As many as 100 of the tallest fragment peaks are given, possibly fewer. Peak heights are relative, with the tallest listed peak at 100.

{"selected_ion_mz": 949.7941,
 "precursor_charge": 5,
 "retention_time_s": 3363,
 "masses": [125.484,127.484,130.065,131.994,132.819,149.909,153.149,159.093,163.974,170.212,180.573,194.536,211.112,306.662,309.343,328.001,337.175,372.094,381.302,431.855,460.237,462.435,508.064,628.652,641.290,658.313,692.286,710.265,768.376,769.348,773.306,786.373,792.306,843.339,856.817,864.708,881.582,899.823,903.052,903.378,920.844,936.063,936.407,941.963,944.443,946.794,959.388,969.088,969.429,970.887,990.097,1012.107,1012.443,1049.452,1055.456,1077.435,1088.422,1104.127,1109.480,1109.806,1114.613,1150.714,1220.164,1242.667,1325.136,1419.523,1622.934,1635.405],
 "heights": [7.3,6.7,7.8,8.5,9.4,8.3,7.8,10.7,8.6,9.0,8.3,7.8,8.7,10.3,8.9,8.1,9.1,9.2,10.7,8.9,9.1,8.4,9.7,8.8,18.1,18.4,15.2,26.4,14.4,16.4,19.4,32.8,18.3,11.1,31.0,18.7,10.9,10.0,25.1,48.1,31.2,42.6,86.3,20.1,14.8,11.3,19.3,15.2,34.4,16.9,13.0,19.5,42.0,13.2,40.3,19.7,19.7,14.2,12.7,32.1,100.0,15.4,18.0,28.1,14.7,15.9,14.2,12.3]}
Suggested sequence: QRDEDEWESDEYEEVVDGSASHPIEEDSVSTDFQNHDYEK
ID confidence: probable, 90%
Chemical formula: C199H282N52O84
Calculated monoisotopic mass: 4743.9393 Da
Error: -1.1 ppm
Share of listed intensity explained: 33%
Cleavages seen: 10 of 39
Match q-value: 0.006
Observed mass: 4743.934 Da
Order taken from the database: Q1-E6, S9-E11, Y12-E13, G18-V29, S30-K40
Fragment assignments: 692.29 is y11++ | 864.71 is y23+++ | 903.05 is y24+++ | 936.06 is y25+++ | 969.09 is y26+++ | 1012.11 is y27+++ | 1109.48 is y29+++ | 773.31 is b6 | 959.39 is b7 | 1088.42 is b8 | 1419.52 is b11 | 710.27 is b11++ | 920.84 is b14++ | 1077.44 is b17++ | 159.09 is W immonium | 969.43 is y26+++ iso1 | 1012.44 is y27+++ iso1 | 1109.81 is y29+++ iso1

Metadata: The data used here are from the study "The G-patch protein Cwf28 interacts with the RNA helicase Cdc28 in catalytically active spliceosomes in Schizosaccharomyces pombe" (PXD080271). In terms of species, the sample is from Schizosaccharomyces pombe. Experimental condition: strain: h- cwf28-TAP::KanMX4; genotype: Cwf28 C-terminally TAP-tagged; material: tandem affinity purification eluate from cells; treatment: bait: Cwf28-TAP; medium: YE + 5S, 32 °C; extract: tandem affinity purification, tryptic digest. Enzyme: trypsin. Fragmentation was carried out by HCD, with LTQ Orbitrap Elite as the instrument.